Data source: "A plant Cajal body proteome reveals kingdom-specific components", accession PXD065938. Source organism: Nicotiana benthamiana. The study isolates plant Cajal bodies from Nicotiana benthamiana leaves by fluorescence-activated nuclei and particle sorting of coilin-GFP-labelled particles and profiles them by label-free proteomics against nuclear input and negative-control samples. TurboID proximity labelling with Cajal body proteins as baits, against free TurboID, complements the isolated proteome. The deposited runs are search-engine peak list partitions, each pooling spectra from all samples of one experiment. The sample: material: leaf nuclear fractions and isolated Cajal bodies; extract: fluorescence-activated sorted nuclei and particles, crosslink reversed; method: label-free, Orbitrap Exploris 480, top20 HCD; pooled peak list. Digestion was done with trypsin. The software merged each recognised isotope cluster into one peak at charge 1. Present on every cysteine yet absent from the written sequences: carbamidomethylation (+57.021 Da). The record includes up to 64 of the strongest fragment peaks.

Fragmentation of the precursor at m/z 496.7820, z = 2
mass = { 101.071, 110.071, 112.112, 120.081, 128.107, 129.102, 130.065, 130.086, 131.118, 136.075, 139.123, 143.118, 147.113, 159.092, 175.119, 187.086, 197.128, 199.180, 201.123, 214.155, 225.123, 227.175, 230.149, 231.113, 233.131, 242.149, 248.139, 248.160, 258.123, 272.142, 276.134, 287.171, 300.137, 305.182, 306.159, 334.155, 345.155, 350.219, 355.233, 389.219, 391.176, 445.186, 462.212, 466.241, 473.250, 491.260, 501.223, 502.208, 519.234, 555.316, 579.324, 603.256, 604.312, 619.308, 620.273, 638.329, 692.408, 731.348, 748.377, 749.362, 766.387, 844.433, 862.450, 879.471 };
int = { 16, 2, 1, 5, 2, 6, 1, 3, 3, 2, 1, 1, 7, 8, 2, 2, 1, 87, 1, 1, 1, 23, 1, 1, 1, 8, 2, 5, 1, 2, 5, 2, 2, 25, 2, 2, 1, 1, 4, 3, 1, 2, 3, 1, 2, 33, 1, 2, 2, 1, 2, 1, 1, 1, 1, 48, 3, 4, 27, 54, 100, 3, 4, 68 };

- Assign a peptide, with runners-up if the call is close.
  {"ILQFWGTK": "very strong"}

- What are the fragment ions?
  147.11 [y1+ +K], 248.16 [y2+ +T], 305.18 [y3+ +G], 491.26 [y4+ +W], 638.33 [y5+ +F], 766.39 [y6+ +Q], 879.47 [y7+ +L], 227.18 [b2+ +IL], 355.23 [b3+ +Q], 129.10 [y1-H2O+], 130.09 [y1-NH3+], 230.15 [y2-H2O+], 287.17 [y3-H2O+], 473.25 [y4-H2O+], 748.38 [y6-H2O+], 749.36 [y6-NH3+], 862.45 [y7-NH3+], 199.18 [a2+], 214.16 [LQ-CO internal], 242.15 [LQ internal], 248.14 [QF-CO internal], 276.13 [QF internal], 306.16 [FW-CO internal], 334.16 [FW internal], 345.16 [WGT internal], 389.22 [LQF internal], 391.18 [FWG internal], 462.21 [QFW internal], 519.23 [QFWG internal], 101.07 [Imm-Q], 120.08 [Imm-F], 159.09 [Imm-W]

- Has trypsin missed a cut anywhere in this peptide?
  No.

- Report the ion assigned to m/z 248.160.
  Ion y2+ is the peak at m/z 248.160: the last 2 residues (TK), charge 1+.